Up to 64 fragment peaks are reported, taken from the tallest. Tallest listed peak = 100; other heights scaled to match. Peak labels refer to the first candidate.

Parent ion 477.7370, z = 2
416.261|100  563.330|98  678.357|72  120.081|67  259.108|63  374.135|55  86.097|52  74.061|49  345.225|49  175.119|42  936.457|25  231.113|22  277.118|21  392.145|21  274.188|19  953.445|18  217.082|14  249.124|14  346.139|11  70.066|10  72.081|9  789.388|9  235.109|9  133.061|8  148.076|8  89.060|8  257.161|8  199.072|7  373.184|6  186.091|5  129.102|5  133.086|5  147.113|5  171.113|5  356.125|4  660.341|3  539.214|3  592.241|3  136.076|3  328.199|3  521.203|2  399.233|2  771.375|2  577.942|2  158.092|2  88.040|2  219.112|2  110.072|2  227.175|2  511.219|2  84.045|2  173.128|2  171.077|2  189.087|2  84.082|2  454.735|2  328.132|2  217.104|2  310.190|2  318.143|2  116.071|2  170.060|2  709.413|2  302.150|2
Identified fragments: 175.119 -> y1 +R, 274.188 -> y2 +V, 345.225 -> y3 +A, 416.261 -> y4 +A, 563.330 -> y5 +F, 678.357 -> y6 +D, 277.118 -> b2 +FT(+27.99), 392.145 -> b3 +D, 539.214 -> b4 +F, 158.092 -> y1-NH3, 257.161 -> y2-NH3, 328.199 -> y3-NH3, 399.233 -> y4-NH3, 660.341 -> y6-H2O, 789.388 -> y7-H2O, 259.108 -> b2-H2O, 374.135 -> b3-H2O, 521.203 -> b4-H2O, 592.241 -> b5-H2O, 249.124 -> a2, 511.219 -> a4, 171.113 -> internal AV, 219.112 -> internal FA, 72.081 -> immonium V, 88.040 -> immonium D, 120.081 -> immonium F
Possible sequences:
1. FT(+27.99)DFAAVR (0.60)
2. (+27.99)-FTDFAAVR (0.25)

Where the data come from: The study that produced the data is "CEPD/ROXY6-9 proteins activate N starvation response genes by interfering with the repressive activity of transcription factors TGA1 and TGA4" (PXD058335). The biological material was derived from Arabidopsis thaliana. The sample: strain: Col-0; material: root; treatment: biotin 150 µM, 1 h; extract: streptavidin pull-down of biotinylated proteins. Digest: trypsin. The mass spectrometer was Q Exactive HF. Fragments with a clear isotope pattern were recalculated as singly charged ions.